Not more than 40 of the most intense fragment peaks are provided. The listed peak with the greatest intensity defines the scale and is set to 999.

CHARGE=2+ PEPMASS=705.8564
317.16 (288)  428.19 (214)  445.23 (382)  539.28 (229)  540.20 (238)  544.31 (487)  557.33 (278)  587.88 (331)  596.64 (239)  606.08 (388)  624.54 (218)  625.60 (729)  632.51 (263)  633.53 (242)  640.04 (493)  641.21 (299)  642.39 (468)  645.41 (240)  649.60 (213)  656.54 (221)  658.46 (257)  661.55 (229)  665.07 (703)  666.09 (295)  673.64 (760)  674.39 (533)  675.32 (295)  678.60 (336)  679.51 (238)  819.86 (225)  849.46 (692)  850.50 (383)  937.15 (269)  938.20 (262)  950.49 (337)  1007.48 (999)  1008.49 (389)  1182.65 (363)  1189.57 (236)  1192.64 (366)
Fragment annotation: y3 +LGK (317.16); y4 +Q (445.23); y5 +V (544.31); y6 +T (645.41); y8 +FG (849.46); y9 +T (950.49); y10 +G (1007.48); y12 +GQ (1192.64); y13 2+ +A (632.51); y4-NH3 (428.19); b12-H2O (1189.57); y8 isotope (850.50); y10 isotope (1008.49)
Hits:
1) M(ox)AGQGTFGTVQLGK (99%)
Modified residues: oxidation on M1
Monoisotopic mass: 1409.6973 Da
Matched intensity: 36%
Bonds covered: 9 of 13
Observed mass: 1409.698 Da
Residues the ladder does not order: G3-Q4, F7-G8, L12-K14

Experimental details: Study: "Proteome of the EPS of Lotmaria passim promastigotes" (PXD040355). The study characterises the protein composition of extracellular polymeric substances (EPS) with extracellular vesicles secreted by promastigotes of the honeybee trypanosomatid parasite Lotmaria passim. EPS from late-log cultures was collected by ultracentrifugation and profiled by LC-MS/MS, and the protein list was compared with published vesicle proteomes of other trypanosomatids. Late-log promastigotes were incubated 16 h in serum-free BHT. The supernatant was filtered and ultracentrifuged at 100,000 x g. The pellet was concentrated by short SDS-PAGE, in-gel trypsin digested, desalted on C18, and analysed by reversed-phase LC-MS/MS on an LTQ Orbitrap Velos. The sample: organism: Lotmaria passim; material: extracellular polymeric substances with extracellular vesicles from promastigotes; time: late-log phase; extract: 100,000 x g ultracentrifugation pellet, in-gel trypsin digest. The protease used was trypsin. The instrument in this experiment was LTQ Orbitrap Velos; ions were fragmented by CID. Fragment masses are of low resolution, good to about 0.5 m/z.